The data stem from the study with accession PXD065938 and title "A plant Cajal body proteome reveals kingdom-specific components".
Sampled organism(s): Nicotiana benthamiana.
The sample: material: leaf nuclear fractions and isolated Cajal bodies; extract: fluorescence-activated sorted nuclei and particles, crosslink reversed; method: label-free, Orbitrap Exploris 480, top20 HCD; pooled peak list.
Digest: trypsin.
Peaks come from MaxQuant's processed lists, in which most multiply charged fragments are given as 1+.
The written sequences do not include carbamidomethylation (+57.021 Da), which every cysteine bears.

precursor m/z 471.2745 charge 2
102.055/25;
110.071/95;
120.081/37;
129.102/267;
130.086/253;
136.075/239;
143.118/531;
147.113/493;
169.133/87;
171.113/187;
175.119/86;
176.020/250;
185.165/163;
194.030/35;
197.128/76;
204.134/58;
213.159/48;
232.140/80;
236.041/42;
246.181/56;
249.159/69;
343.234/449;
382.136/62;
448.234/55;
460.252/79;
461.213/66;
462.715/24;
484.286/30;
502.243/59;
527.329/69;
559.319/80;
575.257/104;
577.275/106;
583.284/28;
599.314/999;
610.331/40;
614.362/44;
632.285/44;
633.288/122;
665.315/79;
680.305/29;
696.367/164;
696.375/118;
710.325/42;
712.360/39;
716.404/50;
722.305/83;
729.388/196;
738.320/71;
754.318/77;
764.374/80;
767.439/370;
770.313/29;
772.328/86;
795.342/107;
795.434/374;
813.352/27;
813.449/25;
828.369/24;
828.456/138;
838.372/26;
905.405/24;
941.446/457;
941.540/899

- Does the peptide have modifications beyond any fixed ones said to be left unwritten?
  No, there is none to report.

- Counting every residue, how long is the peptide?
  8 residues long.

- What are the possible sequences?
  LVDRDPVK
Posterior probability: 99%
Other contenders: -

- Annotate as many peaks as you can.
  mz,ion
129.102,y1-H2O
130.086,y1-NH3
147.113,y1
185.165,a2
213.159,b2
246.181,y2
343.234,y3
484.286,b4
599.314,b5
614.362,y5
696.367,b6
712.360,y6-NH3
729.388,y6
767.439,a7
795.434,b7
828.456,y7
941.540,parent

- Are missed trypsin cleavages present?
  Yes, 1; the enzyme did not cut after R4.

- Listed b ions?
  b2, b4, b5, b6 and b7.